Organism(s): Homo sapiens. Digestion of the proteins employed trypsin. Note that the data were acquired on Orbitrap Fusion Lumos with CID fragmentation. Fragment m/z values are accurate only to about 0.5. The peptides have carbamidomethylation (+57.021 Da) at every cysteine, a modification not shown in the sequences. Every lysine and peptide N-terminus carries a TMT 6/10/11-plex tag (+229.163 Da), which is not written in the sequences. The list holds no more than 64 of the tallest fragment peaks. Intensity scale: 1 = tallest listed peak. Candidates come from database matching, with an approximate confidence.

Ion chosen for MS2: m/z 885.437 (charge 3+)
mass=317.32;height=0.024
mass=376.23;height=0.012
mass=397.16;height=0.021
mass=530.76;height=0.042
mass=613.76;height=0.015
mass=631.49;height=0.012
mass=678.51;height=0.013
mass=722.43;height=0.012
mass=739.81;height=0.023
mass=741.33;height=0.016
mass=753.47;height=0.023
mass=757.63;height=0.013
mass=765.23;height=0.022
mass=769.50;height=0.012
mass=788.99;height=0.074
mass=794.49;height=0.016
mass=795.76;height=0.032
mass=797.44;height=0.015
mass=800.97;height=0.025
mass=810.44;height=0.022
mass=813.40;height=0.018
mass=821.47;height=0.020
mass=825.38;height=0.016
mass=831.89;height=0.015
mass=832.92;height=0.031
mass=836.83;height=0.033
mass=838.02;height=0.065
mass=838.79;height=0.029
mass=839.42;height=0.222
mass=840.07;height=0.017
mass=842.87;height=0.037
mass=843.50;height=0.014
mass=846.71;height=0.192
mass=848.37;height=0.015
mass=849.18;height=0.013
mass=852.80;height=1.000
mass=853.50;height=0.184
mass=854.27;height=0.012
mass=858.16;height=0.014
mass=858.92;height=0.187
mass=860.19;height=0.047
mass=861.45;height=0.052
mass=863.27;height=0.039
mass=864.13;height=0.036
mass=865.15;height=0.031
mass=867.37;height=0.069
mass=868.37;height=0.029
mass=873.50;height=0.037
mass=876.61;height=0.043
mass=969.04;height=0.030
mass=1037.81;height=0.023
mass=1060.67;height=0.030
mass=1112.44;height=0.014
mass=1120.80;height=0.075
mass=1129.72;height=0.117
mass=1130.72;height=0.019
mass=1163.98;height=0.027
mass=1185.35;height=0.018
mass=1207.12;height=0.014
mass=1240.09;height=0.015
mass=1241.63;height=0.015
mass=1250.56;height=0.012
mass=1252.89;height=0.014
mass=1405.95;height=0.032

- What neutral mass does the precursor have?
  (m/z − 1.00728) × 3 = 2653.289 Da.

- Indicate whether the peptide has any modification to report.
  The answer is yes: phosphorylation on S1.

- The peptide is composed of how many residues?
  It has 21 residues.

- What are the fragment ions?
  852.80 (parent-H3PO4+++), 846.71 (b(13)++), 1129.72 (y(20)++), 788.99 (b(12)-H2O++), 530.76 (y(9)++), 1405.95 (y(12)), 969.04 (y(17)++), 1060.67 (y(9)), 1037.81 (y(18)++), 765.23 (y(6)), 397.16 (b(1))

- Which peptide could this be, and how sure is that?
  #1 S[Phospho]PSHSSSNRPFTPPTSTGGSK (confidence 0.85)
#2 SPS[Phospho]HSSSNRPFTPPTSTGGSK (confidence 0.05)

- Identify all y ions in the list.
  y6, y9, y12, y17, y18 and y20.